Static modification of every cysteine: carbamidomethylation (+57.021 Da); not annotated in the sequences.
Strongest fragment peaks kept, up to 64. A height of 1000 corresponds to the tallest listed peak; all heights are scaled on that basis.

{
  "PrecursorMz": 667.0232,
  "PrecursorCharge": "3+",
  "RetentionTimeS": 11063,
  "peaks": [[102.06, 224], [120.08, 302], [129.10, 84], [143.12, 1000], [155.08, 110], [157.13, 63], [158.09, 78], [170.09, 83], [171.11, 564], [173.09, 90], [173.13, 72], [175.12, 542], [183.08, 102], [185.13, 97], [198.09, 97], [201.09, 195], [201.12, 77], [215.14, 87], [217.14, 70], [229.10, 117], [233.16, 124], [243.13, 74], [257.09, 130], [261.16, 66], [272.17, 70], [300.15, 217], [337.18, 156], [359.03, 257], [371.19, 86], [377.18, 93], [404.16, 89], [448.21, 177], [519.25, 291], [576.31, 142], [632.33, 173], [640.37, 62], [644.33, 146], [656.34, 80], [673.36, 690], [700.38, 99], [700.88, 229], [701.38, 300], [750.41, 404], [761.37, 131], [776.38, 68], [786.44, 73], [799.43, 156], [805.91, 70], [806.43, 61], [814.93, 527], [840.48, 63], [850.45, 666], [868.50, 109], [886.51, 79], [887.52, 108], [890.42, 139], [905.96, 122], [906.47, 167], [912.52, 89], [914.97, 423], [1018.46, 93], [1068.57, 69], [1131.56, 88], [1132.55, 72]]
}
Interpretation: GLEAEVLRLQEELAASDR
P(correct): 99%
Lower-ranked matches: none found
Modifications: none; Formula: C84H143N25O31; Bond coverage: 14 of 17; Source protein: Myosin-14 (MYH14, Q7Z406); Location: 1701-1718; Measured neutral mass: 1998.048 Da; Stretches of unproven order: G1-L2, L9-Q10, S16-D17
Fragment annotation:
- y1, 175.12
- y3, 377.18
- y4, 448.21
- y5, 519.25
- y6, 632.33
- y7, 761.37
- y8, 890.42
- y10, 1131.56
- y11(2+), 644.33
- y12(2+), 700.88
- y13(2+), 750.41
- y14(2+), 814.93
- y15(2+), 850.45
- y16(2+), 914.97
- b2, 171.11
- b3, 300.15
- b4, 371.19
- y1-NH3, 158.09
- y16-H2O(2+), 905.96
- a2, 143.12
- internal LA-CO, 157.13
- internal EA-CO, 173.09
- internal EA-H2O, 183.08
- internal LA, 185.13
- internal EA, 201.09
- internal LE-CO, 215.14
- internal LE, 243.13
- imm(E), 102.06
- y12(2+) iso1, 701.38
- y16-H2O(2+) iso1, 906.47

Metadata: Species: Homo sapiens. Recorded for this sample: material: breast tumour tissue (FFPE) spiked with super-SILAC mix. The proteins had been digested by trypsin. The fragments were produced by HCD.